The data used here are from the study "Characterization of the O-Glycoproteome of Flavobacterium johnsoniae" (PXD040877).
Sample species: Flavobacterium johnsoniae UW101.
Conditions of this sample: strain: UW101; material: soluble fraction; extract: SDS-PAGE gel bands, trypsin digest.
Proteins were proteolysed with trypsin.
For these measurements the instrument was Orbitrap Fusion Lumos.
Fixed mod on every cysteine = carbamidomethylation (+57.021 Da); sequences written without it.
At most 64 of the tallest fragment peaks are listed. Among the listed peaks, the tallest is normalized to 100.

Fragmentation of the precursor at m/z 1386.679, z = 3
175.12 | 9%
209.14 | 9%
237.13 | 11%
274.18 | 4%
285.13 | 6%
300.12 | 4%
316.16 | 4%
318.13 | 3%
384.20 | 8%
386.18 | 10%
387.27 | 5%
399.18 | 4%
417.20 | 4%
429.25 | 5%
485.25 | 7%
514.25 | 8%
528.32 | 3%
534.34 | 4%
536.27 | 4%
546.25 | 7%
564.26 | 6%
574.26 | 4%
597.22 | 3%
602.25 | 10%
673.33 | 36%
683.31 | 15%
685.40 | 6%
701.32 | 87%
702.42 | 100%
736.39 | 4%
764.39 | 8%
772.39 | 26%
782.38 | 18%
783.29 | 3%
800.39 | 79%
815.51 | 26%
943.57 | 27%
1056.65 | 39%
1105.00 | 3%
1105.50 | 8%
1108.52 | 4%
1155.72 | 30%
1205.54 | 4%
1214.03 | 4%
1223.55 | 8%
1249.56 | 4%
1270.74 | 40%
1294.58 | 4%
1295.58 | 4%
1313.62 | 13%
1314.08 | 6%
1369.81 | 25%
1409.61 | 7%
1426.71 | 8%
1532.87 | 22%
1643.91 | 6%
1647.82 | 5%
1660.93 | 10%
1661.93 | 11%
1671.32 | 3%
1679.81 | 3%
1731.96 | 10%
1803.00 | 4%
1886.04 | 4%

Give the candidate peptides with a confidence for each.
VSETFHVPTVTDIHTNEDADM[Oxidation]AAQYVDVLQIPAFLVR
Match probability: 0.99

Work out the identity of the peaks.
175.12,y1
209.14,int. HV-28
237.13,int. HV
274.18,y2
285.13,int. FH
300.12,int. SET-18
316.16,int. PAF
318.13,int. SET
384.20,int. FHV
386.18,int. TFH
387.27,y3
399.18,b4-18
417.20,b4
429.25,int. IPAF
485.25,int. TFHV
514.25,int. PTVTD
528.32,int. PAFLV
534.34,y4
536.27,a5
546.25,b5-18
564.26,b5
673.33,a6
683.31,b6-18
685.40,y6-17
701.32,b6
702.42,y6
772.39,a7
800.39,b7
815.51,y7
943.57,y8
1056.65,y9
1105.00,b20(2+)
1105.50,b20(2+)+i
1155.72,y10
1214.03,b22(2+)
1249.56,b23(2+)
1270.74,y11
1313.62,b12
1369.81,y12
1426.71,b13
1532.87,y13
1643.91,y14-17
1647.82,y30-64(2+)
1660.93,y14
1661.93,y14+i
1671.32,y30-17(2+)
1679.81,y30(2+)
1731.96,y15
1803.00,y16
1886.04,y17-64

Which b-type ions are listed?
b4, b5, b6, b7, b12, b13, b20, b22 and b23.

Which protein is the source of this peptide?
3-deoxy-8-phosphooctulonate synthase (Fjoh_3513, A5FE37), residues 93 to 129.

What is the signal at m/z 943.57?
It is y8 at m/z 943.57: the last 8 residues (QIPAFLVR), charge 1+.